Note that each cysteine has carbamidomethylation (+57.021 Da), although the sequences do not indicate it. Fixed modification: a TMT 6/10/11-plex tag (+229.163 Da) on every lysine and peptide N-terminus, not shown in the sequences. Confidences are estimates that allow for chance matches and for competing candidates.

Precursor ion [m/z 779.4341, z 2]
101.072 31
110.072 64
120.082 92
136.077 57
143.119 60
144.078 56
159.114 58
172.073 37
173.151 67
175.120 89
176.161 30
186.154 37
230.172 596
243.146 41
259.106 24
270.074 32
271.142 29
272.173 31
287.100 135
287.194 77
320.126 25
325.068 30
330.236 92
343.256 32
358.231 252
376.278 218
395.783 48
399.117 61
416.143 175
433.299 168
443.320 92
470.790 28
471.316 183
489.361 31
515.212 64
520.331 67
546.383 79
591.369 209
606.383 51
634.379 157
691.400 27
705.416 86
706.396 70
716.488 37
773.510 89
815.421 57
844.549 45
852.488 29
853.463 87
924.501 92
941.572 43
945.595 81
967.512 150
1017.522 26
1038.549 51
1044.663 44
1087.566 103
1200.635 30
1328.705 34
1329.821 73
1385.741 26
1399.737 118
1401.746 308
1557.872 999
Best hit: GAIYAFDASGK (firm, 99%)
Modifications: only the fixed ones; Elemental formula: C66[13C]8H114N14[15N]2O20; Share of listed intensity explained: 62%; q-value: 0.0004; Source protein: Outer membrane protein assembly factor BamB (bamB, Q0K965); Location: 128-138; Species: Cupriavidus necator; Stretches of unproven order: none
Fragment ions: {"immonium F": 120.082, "immonium Y": 136.077, "cleaved tag": 230.172, "b1": 287.194, "a2": 330.236, "b2": 358.231, "y1": 376.278, "y2": 433.299, "a3": 443.320, "b3": 471.316, "y3": 520.331, "y4": 591.369, "a4": 606.383, "b4": 634.379, "b5": 705.416, "y5": 706.396, "b6": 852.488, "y6": 853.463, "y7": 924.501, "b7": 967.512, "b8": 1038.549, "y8": 1087.566, "precursor": 1557.872}

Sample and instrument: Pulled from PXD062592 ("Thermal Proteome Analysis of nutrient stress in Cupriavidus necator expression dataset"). The biological material was derived from Cupriavidus necator H16. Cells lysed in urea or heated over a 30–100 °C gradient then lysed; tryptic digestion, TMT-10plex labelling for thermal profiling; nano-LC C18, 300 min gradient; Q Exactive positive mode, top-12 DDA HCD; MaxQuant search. The sample: strain: H16; material: cells. Cleavage enzyme: trypsin. The instrument in this experiment was Q Exactive. Note that fragments of known charge are reported as if singly charged.